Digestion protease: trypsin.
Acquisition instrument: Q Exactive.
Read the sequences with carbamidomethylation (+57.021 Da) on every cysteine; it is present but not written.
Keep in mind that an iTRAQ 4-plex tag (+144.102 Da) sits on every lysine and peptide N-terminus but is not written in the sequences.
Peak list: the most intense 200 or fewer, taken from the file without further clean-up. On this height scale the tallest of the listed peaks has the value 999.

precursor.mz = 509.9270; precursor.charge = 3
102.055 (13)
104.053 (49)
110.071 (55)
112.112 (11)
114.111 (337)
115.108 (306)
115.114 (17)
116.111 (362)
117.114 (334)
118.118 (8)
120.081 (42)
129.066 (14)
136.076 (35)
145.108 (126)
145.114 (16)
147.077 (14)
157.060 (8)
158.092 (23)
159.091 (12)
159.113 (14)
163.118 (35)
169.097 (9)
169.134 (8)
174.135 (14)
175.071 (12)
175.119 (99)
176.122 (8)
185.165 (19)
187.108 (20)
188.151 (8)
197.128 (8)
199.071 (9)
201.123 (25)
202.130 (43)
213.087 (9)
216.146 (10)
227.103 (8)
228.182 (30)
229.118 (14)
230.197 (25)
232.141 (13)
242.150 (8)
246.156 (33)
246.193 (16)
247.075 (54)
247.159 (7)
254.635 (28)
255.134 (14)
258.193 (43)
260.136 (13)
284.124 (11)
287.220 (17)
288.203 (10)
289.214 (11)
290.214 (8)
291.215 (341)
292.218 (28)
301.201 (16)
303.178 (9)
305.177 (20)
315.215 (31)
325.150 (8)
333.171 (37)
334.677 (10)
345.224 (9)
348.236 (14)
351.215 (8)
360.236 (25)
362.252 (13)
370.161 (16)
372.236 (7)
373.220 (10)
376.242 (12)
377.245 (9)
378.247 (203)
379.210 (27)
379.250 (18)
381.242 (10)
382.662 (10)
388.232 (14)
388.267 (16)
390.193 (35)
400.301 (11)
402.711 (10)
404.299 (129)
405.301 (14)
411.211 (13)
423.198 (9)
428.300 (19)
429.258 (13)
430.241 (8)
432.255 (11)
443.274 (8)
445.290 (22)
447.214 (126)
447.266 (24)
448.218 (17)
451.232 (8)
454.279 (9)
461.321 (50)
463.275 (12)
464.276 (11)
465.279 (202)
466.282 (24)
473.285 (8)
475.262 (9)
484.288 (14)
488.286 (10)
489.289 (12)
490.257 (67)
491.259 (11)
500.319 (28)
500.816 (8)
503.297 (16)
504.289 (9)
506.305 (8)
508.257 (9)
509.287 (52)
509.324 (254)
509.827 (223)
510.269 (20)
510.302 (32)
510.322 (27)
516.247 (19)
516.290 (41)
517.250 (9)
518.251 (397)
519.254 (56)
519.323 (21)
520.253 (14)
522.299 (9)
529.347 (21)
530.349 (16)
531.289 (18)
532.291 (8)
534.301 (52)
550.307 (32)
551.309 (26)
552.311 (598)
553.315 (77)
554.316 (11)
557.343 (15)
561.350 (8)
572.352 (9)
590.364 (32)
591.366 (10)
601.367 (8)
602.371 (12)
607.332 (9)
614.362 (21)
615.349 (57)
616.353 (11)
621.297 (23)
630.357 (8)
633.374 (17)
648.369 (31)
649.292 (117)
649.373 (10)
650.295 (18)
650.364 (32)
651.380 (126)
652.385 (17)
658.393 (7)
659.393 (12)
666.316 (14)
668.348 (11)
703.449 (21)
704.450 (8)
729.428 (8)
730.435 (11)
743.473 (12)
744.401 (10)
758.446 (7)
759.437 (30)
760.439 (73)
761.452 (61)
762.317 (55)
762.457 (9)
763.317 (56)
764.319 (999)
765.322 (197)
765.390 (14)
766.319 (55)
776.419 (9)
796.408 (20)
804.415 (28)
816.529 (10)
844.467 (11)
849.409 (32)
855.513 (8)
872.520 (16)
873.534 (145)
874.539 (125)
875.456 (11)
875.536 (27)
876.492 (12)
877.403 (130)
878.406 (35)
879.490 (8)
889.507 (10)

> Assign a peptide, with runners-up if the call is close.
- GMGGAMDLVSSSK, very strong, 99%

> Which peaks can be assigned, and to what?
ion	m/z
Imm-M	104.05
reporter ion	114.11
reporter ion	115.11
reporter ion	115.11
reporter ion	116.11
reporter ion	117.11
reporter ion iso1	118.12
GA internal	129.07
tag ion	145.11
SS-CO internal	147.08
SS-H2O internal	157.06
VS-CO internal	159.11
VS-H2O internal	169.10
a1+	174.14
SS internal	175.07
VS internal	187.11
DL-CO internal	201.12
b1+	202.13
DL internal	229.12
MD internal	247.08
y1+	291.22
y1+ iso1	292.22
a2+	305.18
b2+	333.17
y2-H2O+	360.24
y2+	378.25
y2+ iso1	379.25
b3+	390.19
b4+	447.21
y3-H2O+	447.27
b4+ iso1	448.22
y3+	465.28
y3+ iso1	466.28
a5+	490.26
a5+ iso1	491.26
b5+	518.25
b5+ iso1	519.25
b5+ iso2	520.25
y4-H2O+	534.30
y4+	552.31
y4+ iso1	553.32
y4+ iso2	554.32
a6+	621.30
y5-H2O+	633.37
b6+	649.29
b6+ iso1	650.30
y5+	651.38
y5+ iso1	652.39
b7+	764.32
b7+ iso1	765.32
b7+ iso2	766.32
a8+	849.41
b8+	877.40
b8+ iso1	878.41
y7+	879.49

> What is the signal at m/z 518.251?
What appears at m/z 518.251 is b5+, namely the first 5 residues (GMGGA), charge 1+.

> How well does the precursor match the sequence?
Computed m/z 509.9298, giving -5.5 ppm error.

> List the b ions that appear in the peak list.
b1, b2, b3, b4, b5, b6, b7 and b8.